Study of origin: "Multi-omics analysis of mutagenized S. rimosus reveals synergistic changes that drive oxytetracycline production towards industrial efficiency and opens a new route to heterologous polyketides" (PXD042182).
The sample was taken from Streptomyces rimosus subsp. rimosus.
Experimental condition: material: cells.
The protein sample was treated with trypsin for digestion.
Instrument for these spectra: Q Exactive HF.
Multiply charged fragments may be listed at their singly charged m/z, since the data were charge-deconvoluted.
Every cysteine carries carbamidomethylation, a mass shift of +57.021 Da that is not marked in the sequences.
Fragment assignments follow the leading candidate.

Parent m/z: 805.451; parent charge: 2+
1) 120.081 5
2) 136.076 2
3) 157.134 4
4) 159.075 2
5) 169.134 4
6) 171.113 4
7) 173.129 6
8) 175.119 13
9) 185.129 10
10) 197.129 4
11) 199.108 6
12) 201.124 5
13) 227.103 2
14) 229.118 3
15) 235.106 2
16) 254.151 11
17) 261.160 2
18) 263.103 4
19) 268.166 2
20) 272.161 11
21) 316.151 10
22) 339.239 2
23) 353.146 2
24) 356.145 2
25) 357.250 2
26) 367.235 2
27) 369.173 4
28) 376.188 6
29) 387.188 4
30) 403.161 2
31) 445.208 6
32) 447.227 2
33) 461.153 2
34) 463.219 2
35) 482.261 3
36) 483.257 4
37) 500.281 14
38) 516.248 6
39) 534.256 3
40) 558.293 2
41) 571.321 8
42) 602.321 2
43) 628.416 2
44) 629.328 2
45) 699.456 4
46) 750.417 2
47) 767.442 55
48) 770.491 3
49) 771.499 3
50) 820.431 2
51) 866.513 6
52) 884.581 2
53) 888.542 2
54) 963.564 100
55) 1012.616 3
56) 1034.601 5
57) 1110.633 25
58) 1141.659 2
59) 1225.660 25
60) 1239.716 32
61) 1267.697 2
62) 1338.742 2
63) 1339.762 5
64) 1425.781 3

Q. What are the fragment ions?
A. y1 +R at 175.119 | y5 at 571.321 | y7 +PV at 767.442 | y8 +V at 866.513 | y9 +P at 963.564 | y11 +DF at 1225.660 | y12 +I at 1338.742 | y13 +S at 1425.781 | b2 +LA at 185.129 | b3 +S at 272.161 | y4-NH3 at 483.257 | y7-NH3 at 750.417 | b3-H2O at 254.151 | b4-H2O at 367.235 | b5-H2O at 482.261 | b6-H2O at 629.328 | a2 at 157.134 | int(AS) at 159.075 | int(PV-CO) at 169.134 | int(VA) at 171.113 | int(SI-CO) at 173.129 | int(PV) at 197.129 | int(SI) at 201.124 | int(ID) at 229.118 | int(DF-CO) at 235.106 | int(DF) at 263.103 | int(PVA) at 268.166 | int(SID) at 316.151 | int(IDF) at 376.188 | int(ASID) at 387.188 | int(SIDF) at 463.219 | F immonium at 120.081

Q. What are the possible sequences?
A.
1) LASIDFPVPVAPLDR [high]